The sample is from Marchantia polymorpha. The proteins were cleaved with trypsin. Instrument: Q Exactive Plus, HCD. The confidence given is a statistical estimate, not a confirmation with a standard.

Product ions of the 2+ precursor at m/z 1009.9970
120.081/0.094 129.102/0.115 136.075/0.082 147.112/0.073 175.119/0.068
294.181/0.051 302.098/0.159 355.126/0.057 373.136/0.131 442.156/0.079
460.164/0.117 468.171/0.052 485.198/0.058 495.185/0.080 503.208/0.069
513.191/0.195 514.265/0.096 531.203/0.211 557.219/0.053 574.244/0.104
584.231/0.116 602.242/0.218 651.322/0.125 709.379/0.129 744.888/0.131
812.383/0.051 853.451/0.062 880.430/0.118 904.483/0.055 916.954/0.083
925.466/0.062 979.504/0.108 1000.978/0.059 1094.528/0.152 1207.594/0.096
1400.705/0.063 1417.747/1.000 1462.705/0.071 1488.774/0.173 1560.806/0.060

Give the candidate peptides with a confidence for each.
1. AN(deam)GESAAPLLDVTQHGYFK, highly likely

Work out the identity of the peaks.
120.081 → immonium F
129.102 → y1-H2O
136.075 → immonium Y
147.112 → y1
294.181 → y2
302.098 → int. N(deam)GE
355.126 → b4-H2O
373.136 → b4
442.156 → b5-H2O
460.164 → b5
503.208 → a6
513.191 → b6-H2O
514.265 → y4
531.203 → b6
574.244 → a7
584.231 → b7-H2O
602.242 → b7
651.322 → y5
709.379 → y12++
744.888 → y13++
812.383 → b9
880.430 → y7
916.954 → y17++
925.466 → b10
979.504 → y8
1000.978 → parent-H2O++
1094.528 → y9
1207.594 → y10
1400.705 → y12-NH3
1417.747 → y12
1488.774 → y13

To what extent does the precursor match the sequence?
The theoretical m/z is 1009.9945, which gives an error of +2.4 ppm.

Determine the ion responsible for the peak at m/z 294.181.
m/z 294.181 is assigned as y2, that is, the last 2 residues (FK), charge 1+.

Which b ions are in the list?
b4, b5, b6, b7, b9 and b10.

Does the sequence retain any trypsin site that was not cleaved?
None were missed.